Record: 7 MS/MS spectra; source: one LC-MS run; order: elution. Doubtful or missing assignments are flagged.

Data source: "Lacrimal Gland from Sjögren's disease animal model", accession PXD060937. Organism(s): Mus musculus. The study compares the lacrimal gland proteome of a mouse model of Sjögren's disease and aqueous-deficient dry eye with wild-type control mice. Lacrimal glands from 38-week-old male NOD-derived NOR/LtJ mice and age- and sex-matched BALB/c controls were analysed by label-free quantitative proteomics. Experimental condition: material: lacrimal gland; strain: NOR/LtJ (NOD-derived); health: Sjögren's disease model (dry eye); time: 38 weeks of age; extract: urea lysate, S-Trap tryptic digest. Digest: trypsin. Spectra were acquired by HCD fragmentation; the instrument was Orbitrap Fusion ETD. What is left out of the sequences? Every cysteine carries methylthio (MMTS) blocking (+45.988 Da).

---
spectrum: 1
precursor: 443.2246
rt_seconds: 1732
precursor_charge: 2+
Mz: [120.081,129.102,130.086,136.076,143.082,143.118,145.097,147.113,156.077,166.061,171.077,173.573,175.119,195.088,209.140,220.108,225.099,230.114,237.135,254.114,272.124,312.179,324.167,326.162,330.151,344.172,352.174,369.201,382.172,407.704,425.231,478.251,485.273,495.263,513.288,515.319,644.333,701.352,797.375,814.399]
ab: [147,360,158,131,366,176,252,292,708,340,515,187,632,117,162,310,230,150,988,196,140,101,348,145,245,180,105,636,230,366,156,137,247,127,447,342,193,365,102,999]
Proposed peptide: AASAPPTDR
Est. probability: 0.35
Alternatives: n/a
Observed mass: 884.435 Da
Fragment ions:
- y8, 814.399
- y1, 175.119
- b2, 143.082
- y8(2+), 407.704
- b3, 230.114
- b6, 495.263
- y8-NH3, 797.375

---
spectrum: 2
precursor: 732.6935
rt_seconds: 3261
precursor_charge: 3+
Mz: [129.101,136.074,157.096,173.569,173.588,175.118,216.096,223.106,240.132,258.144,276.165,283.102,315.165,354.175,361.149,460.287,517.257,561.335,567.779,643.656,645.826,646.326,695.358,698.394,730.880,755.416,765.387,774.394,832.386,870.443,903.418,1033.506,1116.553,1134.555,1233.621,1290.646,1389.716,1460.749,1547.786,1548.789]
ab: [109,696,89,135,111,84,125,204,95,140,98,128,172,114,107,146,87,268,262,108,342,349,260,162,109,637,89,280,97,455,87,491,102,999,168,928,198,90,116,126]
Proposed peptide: unidentified
Observed mass: 2195.059 Da

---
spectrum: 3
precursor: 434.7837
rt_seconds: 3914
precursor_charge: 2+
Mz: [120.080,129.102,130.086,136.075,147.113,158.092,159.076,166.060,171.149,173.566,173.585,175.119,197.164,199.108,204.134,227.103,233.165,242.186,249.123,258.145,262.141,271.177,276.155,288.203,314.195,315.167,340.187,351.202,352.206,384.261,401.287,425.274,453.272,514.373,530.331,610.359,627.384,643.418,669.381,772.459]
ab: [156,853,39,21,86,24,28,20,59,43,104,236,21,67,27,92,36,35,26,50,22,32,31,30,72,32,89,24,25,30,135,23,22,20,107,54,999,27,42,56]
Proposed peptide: KPELILR
Est. probability: 0.45
Alternatives: KPEIILR, probability 0.45
The sequence fits with Ile and with Leu.
Observed mass: 867.553 Da
Fragment ions, assuming the first:
- y1, 175.119
- y3, 401.287
- y2-NH3, 271.177
- y3-NH3, 384.261
- y2, 288.203
- y5, 643.418
- y1-NH3, 158.092
- y4, 514.373

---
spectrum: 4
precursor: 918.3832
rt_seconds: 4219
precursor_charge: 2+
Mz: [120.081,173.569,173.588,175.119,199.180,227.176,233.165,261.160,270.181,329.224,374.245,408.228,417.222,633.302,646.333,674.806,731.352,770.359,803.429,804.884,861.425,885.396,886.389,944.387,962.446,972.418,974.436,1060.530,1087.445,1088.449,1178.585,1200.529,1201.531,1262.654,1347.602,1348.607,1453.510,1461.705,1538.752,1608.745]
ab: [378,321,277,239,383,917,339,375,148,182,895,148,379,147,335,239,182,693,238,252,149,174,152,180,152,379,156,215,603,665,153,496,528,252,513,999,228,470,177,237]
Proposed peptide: unassigned
Observed mass: 1834.752 Da
A peptide near this m/z would explain some peaks: ILFIFIDSDHTDNQR [z=2] - y1 175.119, b2 227.176, b3 374.245, y3 417.222, y6 770.359, y8 972.418, y9 1087.445, y10 1200.529

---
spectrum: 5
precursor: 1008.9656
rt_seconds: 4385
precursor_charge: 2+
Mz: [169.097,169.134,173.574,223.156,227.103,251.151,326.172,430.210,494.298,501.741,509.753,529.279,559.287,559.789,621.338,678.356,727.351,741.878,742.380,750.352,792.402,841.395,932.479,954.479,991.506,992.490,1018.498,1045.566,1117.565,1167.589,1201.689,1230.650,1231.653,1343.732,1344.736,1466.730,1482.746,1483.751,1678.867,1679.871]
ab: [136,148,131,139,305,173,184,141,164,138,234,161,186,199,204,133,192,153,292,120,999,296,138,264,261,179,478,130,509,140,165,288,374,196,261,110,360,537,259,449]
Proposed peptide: none found
Observed mass: 2015.917 Da
A peptide near this m/z would explain some peaks: HIADLAGNPEVILPVPAFNVINGGSHAGNK [z=3] - b2 251.151, b6 621.338, b7 678.356, y8 727.351, b8 792.402, y9 841.395, y10 954.479, b10 1018.498, b11 1117.565, y12 1167.589, b12 1230.650, b13 1343.732, y15 1482.746, y17 1678.867

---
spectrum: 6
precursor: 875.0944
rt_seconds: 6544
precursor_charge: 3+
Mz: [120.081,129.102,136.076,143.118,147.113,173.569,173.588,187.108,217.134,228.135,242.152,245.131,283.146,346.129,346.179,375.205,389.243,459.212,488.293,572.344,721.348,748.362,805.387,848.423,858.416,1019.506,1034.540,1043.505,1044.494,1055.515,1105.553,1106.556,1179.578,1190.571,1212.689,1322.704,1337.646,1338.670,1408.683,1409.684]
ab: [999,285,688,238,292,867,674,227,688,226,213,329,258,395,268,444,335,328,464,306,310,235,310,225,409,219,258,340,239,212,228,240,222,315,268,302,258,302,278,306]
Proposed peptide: none found
Observed mass: 2622.261 Da

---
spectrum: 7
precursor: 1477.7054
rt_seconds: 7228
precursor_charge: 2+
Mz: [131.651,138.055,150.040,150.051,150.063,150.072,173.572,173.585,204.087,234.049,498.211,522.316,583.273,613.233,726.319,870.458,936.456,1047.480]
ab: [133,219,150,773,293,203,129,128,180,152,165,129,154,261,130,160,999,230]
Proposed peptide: unknown
Observed mass: 2953.396 Da